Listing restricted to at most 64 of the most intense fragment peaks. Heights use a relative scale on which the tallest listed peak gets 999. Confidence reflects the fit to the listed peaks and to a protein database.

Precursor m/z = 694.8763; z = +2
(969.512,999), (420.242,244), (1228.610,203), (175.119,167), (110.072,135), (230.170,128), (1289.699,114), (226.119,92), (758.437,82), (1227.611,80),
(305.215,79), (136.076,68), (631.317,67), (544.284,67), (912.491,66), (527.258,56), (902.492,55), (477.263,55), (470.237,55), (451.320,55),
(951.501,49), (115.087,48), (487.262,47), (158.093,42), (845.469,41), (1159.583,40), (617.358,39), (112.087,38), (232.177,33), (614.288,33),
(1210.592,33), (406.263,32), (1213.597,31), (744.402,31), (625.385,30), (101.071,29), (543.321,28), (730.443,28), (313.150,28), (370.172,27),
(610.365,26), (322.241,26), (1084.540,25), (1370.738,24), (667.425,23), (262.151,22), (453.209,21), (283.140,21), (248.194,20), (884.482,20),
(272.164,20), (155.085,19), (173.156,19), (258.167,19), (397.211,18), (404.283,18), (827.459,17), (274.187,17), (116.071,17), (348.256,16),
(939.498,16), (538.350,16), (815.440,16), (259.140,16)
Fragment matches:
- y1 +R, 175.119
- y2 +S, 262.151
- y4 +PQ, 487.262
- y5 +G, 544.284
- y6 +S, 631.317
- y7 +L, 744.402
- y8 +A, 815.440
- y9 +P, 912.491
- y10 +G, 969.512
- b1 +[+304.2071]-D, 420.242
- b2 +G, 477.263
- b5 +PAL, 758.437
- b6 +S, 845.469
- b7 +G, 902.492
- y1-NH3, 158.093
- y4-NH3, 470.237
- y5-NH3, 527.258
- y6-NH3, 614.288
- y10-H2O, 951.501
- b6-H2O, 827.459
- b7-H2O, 884.482
- a5, 730.443
- PQ internal, 226.119
- GPQ internal, 283.140
- PQS internal, 313.150
- SGPQ internal, 370.172
- immonium Q, 101.071
- immonium R-NH3, 112.087
- whole tag, 305.215
Proposed peptide: [+304.2071]-DGPALSGPQSR [secure]
Elemental formula: C52[13C]7H98N16[15N]2O20; Theoretical neutral mass: 1387.7380 Da; Mass error: +0.0 ppm; Explained intensity: 64%; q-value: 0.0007; Source protein: Thymidine phosphorylase (TYMP, P19971); Residues: 443-453; Species: Homo sapiens; Stretches of unproven order: P8-Q9

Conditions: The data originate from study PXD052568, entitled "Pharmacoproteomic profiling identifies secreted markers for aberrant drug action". Sample from Homo sapiens. Experimental condition: strain: HepaRG. Cleavage enzyme: trypsin.